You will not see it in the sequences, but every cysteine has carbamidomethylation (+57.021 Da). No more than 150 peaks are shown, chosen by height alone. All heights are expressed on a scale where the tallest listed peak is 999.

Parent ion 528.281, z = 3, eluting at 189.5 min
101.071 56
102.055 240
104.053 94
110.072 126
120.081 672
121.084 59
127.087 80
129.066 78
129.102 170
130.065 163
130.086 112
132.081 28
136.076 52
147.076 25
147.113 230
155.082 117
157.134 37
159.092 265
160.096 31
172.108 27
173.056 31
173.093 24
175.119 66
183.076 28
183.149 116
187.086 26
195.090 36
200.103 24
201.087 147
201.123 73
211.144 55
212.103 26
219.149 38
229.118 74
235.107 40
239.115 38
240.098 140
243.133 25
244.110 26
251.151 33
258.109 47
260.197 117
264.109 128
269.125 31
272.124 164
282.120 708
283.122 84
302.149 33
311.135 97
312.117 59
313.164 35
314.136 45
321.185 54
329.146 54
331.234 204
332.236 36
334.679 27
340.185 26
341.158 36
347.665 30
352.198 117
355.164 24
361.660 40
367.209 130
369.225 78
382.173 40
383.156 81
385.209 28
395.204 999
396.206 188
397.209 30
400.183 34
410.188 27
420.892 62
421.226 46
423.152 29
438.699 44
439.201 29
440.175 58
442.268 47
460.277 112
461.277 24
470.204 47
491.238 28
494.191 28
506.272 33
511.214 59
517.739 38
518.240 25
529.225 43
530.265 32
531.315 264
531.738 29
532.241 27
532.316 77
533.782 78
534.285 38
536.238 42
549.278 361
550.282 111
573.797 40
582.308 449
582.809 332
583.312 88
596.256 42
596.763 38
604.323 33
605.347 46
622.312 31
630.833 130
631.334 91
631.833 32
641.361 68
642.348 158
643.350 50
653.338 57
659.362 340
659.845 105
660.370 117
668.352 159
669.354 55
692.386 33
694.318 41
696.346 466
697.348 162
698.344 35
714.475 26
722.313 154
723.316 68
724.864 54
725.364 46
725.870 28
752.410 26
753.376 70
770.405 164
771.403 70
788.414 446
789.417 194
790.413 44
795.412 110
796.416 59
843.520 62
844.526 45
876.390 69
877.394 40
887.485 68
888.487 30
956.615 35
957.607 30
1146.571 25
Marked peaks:
| m/z | ion |
|---|---|
| 395.204 | b3 |
| 282.120 | b2 |
| 120.081 | Imm-F |
| 696.346 | b6 |
| 788.414 | y7 |
| 549.278 | b5 |
| 531.315 | y5 |
| 102.055 | Imm-E |
| 147.113 | y1 |
| 331.234 | y3 |
| 789.417 | y7 isotope |
| 396.206 | b3 isotope |
| 129.102 | y1-H2O |
| 272.124 | AEA internal |
| 770.405 | y7-H2O |
| 697.348 | b6 isotope |
| 668.352 | a6 |
| 642.348 | y6-NH3 |
| 201.087 | AE internal |
| 240.098 | EQ-H2O internal |
| 367.209 | a3 |
| 264.109 | b2-H2O |
| 110.072 | Imm-H |
| 260.197 | y2 |
| 155.082 | PG internal |
| 183.149 | LP-CO internal |
| 460.277 | y4 |
| 130.086 | y1-NH3 |
| 550.282 | b5 isotope |
| 795.412 | b7 |
| 311.135 | EQA-H2O internal |
| 283.122 | b2 isotope |
| 127.087 | PG-CO internal |
| 532.316 | y5 isotope |
| 229.118 | VE internal |
| 201.123 | VE-CO internal |
| 771.403 | y7-H2O isotope |
| 641.361 | y6-H2O |
| 887.485 | y8 |
| 796.416 | b7 isotope |
| 121.084 | Imm-F isotope |
| 101.071 | Imm-Q |
| 211.144 | LP internal |
| 669.354 | a6 isotope |
| 321.185 | y6-H2O++ |
| 329.146 | EQA internal |
| 643.350 | y6-NH3 isotope |
| 442.268 | y4-H2O |
| 258.109 | EQ internal |
| 790.413 | y7 2nd isotope |
| 332.236 | y3 isotope |
| 400.183 | QAEA internal |
| 251.151 | HL internal |
| 302.149 | PGF internal |
| 888.487 | y8 isotope |
| 397.209 | b3 2nd isotope |
| 385.209 | AEAL internal |
| 183.076 | AE-H2O internal |
| 172.108 | QA-CO internal |
| 461.277 | y4 isotope |
| 173.093 | AE-CO internal |
| 200.103 | QA internal |
Top hit: [Carbamyl]-THLPGFVEQAEALK [near certain, 99%]
Mods: carbamylation on the N-terminus
Elemental formula: C71H111N19O22
Cleavages seen: 10 of 13
Observed mass: 1581.821 Da
Residues whose order the peaks leave open: T1-H2, P4-G5, E8-Q9
Likely interfering peptide: HGHFGWPGWEMGPPGNWSPRPPR, charge 5, m/z 528.65; its peaks: y1 175.119, y3 369.225, b5 536.238, b6 722.313, b8 876.390

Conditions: The sample was sourced from Homo sapiens. Experimental condition: material: cell line; strain: SNU119. Proteolysis: trypsin. Fragmentation mode: HCD.